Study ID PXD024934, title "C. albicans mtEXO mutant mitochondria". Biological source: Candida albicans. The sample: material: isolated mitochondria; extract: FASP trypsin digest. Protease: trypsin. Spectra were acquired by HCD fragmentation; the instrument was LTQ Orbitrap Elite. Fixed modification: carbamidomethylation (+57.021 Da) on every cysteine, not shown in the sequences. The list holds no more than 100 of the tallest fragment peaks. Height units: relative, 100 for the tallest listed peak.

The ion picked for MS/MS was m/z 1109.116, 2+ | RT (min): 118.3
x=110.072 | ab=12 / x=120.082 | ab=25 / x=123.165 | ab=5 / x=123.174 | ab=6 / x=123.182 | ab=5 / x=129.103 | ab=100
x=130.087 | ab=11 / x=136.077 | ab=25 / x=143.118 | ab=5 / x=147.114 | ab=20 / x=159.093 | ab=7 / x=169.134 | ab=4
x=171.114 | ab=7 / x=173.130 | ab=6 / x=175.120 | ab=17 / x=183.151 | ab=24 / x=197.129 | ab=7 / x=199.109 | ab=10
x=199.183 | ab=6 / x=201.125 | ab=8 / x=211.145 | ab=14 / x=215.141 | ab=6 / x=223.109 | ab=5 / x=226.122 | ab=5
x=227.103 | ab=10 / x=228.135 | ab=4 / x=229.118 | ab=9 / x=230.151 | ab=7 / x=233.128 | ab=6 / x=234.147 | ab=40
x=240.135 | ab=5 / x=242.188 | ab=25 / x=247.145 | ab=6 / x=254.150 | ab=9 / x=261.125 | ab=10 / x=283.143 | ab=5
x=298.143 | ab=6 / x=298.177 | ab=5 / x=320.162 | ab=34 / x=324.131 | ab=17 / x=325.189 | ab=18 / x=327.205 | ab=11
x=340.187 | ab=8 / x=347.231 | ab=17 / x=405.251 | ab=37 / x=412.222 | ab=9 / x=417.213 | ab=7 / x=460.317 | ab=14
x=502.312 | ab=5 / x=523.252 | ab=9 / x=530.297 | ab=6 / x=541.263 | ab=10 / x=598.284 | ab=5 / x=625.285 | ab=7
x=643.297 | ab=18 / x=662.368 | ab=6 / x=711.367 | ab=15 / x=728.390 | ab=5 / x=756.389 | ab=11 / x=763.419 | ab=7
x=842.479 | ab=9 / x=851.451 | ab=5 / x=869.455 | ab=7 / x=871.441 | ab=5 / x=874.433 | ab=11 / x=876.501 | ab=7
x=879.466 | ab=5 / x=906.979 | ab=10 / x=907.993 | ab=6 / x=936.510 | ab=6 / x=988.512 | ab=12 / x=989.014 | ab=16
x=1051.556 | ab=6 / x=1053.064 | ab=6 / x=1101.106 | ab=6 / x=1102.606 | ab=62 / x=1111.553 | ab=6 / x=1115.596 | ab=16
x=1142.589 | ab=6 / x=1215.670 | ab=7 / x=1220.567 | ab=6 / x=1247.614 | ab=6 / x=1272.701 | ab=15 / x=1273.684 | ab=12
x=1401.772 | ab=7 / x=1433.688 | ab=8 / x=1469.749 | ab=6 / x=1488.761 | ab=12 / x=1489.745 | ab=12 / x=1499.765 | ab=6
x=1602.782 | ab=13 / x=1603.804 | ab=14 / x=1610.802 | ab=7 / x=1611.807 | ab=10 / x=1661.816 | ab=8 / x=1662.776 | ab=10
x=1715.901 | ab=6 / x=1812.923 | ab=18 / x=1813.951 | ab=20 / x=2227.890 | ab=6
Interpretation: IKYPINSEGLPELTSDIISK
Confidence: probable
PTMs: none; Molecular formula: C100H165N23O33; From protein: Protein channel (TOM70, Q59LZ5); Residues: 110-129; Stretches of unproven order: I1-K2, I5-N6, P11-E12, S15-D16
Annotation: 147.114 y(1) +K, 234.147 y(2) +S, 347.231 y(3) +I, 460.317 y(4) +I, 662.368 y(6) +SD, 763.419 y(7) +T, 876.501 y(8) +L, 1102.606 y(10) +PE, 1215.670 y(11) +L, 1272.701 y(12) +G, 1401.772 y(13) +E, 1488.761 y(14) +S, 1715.901 y(16) +IN, 1812.923 y(17) +P, 906.979 y(17)++, 988.512 y(18)++ +Y, 242.188 b(2) +IK, 405.251 b(3) +Y, 502.312 b(4) +P, 1115.596 b(10), 879.466 b(16)++, 129.103 y(1)-H2O, 130.087 y(1)-NH3, 325.189 internal-PIN, 340.187 internal-LPE, 412.222 internal-PINS, 541.263 internal-PINSE, 598.284 internal-PINSEG, 643.297 internal-PELTSD, 136.077 imm Y, 989.014 y(18)++ 13C